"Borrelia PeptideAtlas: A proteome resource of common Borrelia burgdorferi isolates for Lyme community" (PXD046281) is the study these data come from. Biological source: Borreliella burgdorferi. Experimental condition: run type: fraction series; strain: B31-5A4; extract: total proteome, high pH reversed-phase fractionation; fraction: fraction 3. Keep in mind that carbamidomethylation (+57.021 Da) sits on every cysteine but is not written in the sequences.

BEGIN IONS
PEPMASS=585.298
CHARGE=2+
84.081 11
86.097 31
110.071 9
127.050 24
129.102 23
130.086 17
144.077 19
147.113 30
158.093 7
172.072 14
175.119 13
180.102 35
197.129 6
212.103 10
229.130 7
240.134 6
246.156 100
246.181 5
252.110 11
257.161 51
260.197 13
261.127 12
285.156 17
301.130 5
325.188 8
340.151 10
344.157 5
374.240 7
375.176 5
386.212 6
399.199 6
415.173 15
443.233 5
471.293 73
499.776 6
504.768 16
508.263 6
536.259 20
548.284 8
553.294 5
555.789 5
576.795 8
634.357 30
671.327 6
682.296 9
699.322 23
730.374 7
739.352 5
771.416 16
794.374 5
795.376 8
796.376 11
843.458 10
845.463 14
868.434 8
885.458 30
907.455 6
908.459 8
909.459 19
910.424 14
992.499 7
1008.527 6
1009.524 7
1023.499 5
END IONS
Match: (+42.01)-W(+15.99)KYYPLNK 0.90
PTMs: acetylation on the N-terminus and oxidation on W1
Monoisotopic mass: 1168.5917 Da
Neutral mass: 1168.581 Da
Fragment annotation:
84.081: imm(K-NH3)
86.097: imm(L/I)
129.102: y1-H2O
130.086: y1-NH3
147.113: y1
325.188: int. PLN
374.240: y3
471.293: y4
508.263: a3
536.259: b3
576.795: parent-NH3^2
634.357: y5
671.327: a4
682.296: b4-NH3
699.322: b4
796.376: b5
909.459: b6
1023.499: b7